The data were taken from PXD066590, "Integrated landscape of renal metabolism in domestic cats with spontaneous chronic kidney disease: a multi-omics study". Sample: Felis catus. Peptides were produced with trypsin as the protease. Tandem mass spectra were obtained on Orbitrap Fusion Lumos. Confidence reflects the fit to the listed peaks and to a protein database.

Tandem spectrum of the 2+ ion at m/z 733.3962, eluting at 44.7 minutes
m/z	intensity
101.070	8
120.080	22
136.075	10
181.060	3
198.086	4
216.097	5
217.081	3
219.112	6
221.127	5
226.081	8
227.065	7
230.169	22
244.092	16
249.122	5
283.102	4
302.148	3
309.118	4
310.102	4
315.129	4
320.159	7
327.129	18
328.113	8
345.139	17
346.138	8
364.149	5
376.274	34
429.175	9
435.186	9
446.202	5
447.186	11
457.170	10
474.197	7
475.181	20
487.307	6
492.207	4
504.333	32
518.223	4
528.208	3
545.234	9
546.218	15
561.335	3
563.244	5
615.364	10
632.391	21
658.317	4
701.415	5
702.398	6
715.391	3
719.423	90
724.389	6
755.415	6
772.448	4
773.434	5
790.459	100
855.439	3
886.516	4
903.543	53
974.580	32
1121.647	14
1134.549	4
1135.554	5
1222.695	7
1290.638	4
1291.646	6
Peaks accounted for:
| m/z | ion |
|---|---|
| 376.274 | y1 +K[TMT6plex] |
| 504.333 | y2 +Q |
| 632.391 | y3 +Q |
| 719.423 | y4 +S |
| 790.459 | y5 +A |
| 903.543 | y6 +L |
| 974.580 | y7 +A |
| 1121.647 | y8 +F |
| 1222.695 | y9 +T |
| 244.092 | b2 +QD |
| 345.139 | b3 +T |
| 492.207 | b4 +F |
| 563.244 | b5 +A |
| 487.307 | y2-NH3 |
| 615.364 | y3-NH3 |
| 701.415 | y4-H2O |
| 702.398 | y4-NH3 |
| 772.448 | y5-H2O |
| 773.434 | y5-NH3 |
| 886.516 | y6-NH3 |
| 226.081 | b2-H2O |
| 227.065 | b2-NH3 |
| 327.129 | b3-H2O |
| 328.113 | b3-NH3 |
| 474.197 | b4-H2O |
| 475.181 | b4-NH3 |
| 545.234 | b5-H2O |
| 546.218 | b5-NH3 |
| 658.317 | b6-H2O |
| 101.070 | a1 |
| 216.097 | a2 |
| 724.389 | precursor-H2O++ |
| 217.081 | DT internal |
| 219.112 | FA internal |
| 221.127 | TF-CO internal |
| 249.122 | TF internal |
| 302.148 | TFA-H2O internal |
| 320.159 | TFA internal |
| 346.138 | DTF-H2O internal |
| 364.149 | DTF internal |
| 435.186 | DTFA internal |
| 120.080 | immonium F |
| 230.169 | tag ion |
Call: QDTFALASQQK[TMT6plex]
Certainty: 0.99
Lower-ranked matches: none close
Modifications: a TMT 6/10/11-plex tag on K11
Chemical formula: C61[13C]4H105N16[15N]O21
Monoisotopic mass: 1464.7775 Da
Error: +0.2 ppm
Explained intensity: 86%
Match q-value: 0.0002
Measured neutral mass: 1464.778 Da
Order taken from the database: Q1-D2